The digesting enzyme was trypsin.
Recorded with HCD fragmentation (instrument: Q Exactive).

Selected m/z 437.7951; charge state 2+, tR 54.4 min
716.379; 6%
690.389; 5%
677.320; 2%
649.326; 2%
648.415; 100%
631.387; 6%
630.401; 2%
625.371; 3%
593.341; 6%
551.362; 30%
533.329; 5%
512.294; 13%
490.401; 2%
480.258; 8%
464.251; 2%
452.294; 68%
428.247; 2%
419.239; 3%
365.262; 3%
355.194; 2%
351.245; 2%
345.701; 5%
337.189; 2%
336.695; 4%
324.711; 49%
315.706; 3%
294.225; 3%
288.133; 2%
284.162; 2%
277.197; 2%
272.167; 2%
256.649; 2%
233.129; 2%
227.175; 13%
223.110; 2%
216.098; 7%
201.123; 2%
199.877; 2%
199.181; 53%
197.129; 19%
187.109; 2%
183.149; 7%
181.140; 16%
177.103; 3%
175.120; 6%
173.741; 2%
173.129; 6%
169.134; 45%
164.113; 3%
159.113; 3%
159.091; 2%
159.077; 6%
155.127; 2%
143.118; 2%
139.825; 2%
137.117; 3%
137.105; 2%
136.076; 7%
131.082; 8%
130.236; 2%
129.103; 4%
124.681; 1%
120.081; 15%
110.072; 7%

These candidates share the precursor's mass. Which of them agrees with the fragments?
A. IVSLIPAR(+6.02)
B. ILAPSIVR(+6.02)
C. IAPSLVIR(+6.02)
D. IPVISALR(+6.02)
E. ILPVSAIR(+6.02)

E, sequence ILPVSAIR(+6.02).

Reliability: very high, 99%
Labelled peaks: internal-SA-CO = 131.082, internal-SA = 159.077, internal-VS-CO = 159.113, y1-NH3 = 164.113, internal-PV-CO = 169.134, y1 = 181.140, internal-VS = 187.109, internal-PV = 197.129, a2 = 199.181, b2 = 227.175, y2-NH3 = 277.197, internal-PVS = 284.162, y2 = 294.225, y6-H2O^2 = 315.706, y6^2 = 324.711, y3 = 365.262, y4 = 452.294, y5 = 551.362, y6-H2O = 630.401, y6-NH3 = 631.387, y6 = 648.415